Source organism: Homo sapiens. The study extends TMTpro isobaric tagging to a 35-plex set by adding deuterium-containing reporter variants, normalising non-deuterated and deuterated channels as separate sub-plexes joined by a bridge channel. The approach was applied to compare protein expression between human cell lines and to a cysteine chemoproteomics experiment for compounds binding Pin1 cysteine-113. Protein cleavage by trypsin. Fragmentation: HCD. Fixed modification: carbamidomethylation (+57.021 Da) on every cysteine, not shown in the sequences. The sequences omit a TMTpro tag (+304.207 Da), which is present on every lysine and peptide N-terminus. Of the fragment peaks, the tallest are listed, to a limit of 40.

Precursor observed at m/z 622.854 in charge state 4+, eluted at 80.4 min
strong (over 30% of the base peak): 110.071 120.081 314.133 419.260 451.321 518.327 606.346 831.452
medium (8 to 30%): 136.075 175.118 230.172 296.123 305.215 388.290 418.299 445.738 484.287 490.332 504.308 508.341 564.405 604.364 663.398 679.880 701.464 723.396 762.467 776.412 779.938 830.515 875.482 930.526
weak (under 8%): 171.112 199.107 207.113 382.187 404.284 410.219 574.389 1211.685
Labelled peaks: y1 = 451.321, y2 = 564.405, y3 = 701.464, y4 = 830.515, y5++ = 484.287, y7 = 1211.685, y7++ = 606.346, y8++ = 679.880, y9++ = 723.396, y10++ = 779.938, b1 = 419.260, b2 = 518.327, b5 = 831.452, b6 = 930.526, a2 = 490.332, int PT-CO = 171.112, int PT = 199.107, int PTD-H2O = 296.123, int PTD = 314.133, int PFH = 382.187, imm(H) = 110.071, imm(F) = 120.081, cleaved tag = 305.215
Peptide call: NVPTDVLSFPFHEHLK (prob. 99%)
Theoretical neutral mass: 2487.3771 Da | Cleavages seen: 12 of 15 | Species: Homo sapiens | Order not shown by the fragments: P3-D5, P10-F11